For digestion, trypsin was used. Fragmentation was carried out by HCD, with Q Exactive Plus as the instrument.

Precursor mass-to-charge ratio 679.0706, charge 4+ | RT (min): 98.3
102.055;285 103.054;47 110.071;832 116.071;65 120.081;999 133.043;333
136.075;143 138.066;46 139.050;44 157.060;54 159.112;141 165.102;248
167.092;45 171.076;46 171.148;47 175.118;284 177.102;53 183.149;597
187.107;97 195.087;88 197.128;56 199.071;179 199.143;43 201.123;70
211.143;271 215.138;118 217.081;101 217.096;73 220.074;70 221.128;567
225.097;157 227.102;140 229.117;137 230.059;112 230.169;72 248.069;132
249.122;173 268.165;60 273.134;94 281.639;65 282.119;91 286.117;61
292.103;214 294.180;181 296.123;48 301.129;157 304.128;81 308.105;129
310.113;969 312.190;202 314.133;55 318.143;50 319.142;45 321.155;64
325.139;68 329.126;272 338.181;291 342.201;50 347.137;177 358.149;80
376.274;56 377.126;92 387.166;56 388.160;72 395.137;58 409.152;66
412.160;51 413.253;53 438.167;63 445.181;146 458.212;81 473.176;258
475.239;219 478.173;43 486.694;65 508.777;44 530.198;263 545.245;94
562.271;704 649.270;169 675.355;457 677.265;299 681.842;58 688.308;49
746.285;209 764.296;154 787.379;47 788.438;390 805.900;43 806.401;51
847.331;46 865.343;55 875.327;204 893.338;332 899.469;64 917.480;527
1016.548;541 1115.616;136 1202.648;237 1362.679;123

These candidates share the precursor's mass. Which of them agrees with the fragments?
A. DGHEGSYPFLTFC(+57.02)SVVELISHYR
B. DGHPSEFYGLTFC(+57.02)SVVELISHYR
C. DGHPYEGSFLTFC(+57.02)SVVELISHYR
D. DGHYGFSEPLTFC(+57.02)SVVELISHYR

DGHYGFSEPLTFC(+57.02)SVVELISHYR, choice D. Tally of matched b and y ions: 17 for A, 16 for B, 16 for C and 21 for D.

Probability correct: 99%
Labelled peaks: 102.06: immonium E, 110.07: immonium H, 120.08: immonium F, 133.04: immonium C(cam), 136.08: immonium Y, 159.11: int(SV-CO), 167.09: int(GH-CO), 171.15: int(VV-CO), 175.12: y(1), 183.15: int(PL-CO), 187.11: int(SV), 195.09: int(GH), 197.13: int(LT-H2O), 199.07: int(SE-H2O), 199.14: int(VV), 201.12: int(IS), 211.14: int(PL), 215.14: int(LT), 217.08: int(SE), 220.07: int(C(+57.02)S-CO), 221.13: int(TF-CO), 225.10: int(SH), 227.10: int(EP), 229.12: int(VE), 230.06: int(C(+57.02)S-H2O), 248.07: int(C(+57.02)S), 249.12: int(TF), 273.13: int(HY-CO), 281.64: y(4)^2, 282.12: a(3), 292.10: b(3)-H2O, 294.18: int(PLT-H2O), 296.12: int(SEP-H2O), 301.13: int(HY), 308.11: int(FC(+57.02)), 310.11: b(3), 312.19: int(PLT), 314.13: int(SEP), 321.16: y(2)-NH3, 329.13: int(C(+57.02)SV-H2O), 338.18: y(2), 342.20: int(VEL), 347.14: int(C(+57.02)SV), 358.15: int(GHY), 377.13: int(FC(+57.02)S-H2O), 388.16: int(SHY), 395.14: int(FC(+57.02)S), 409.15: int(TFC(+57.02)), 438.17: b(8)-H2O^2, 445.18: a(4), 458.21: y(3)-NH3, 473.18: b(4), 475.24: y(3), 486.69: b(9)-H2O^2, 508.78: y(8)^2, 530.20: b(5), 545.25: y(4)-NH3, 562.27: y(4), 649.27: a(6), 675.36: y(5), 677.27: b(6), 681.84: y(11)^2, 746.29: b(7)-H2O, 764.30: b(7), 788.44: y(6), 805.90: y(13)^2, 806.40: y(13)^2 isotope, 865.34: a(8), 875.33: b(8)-H2O, 893.34: b(8), 899.47: y(7)-H2O, 917.48: y(7), 1016.55: y(8), 1115.62: y(9), 1202.65: y(10), 1362.68: y(11)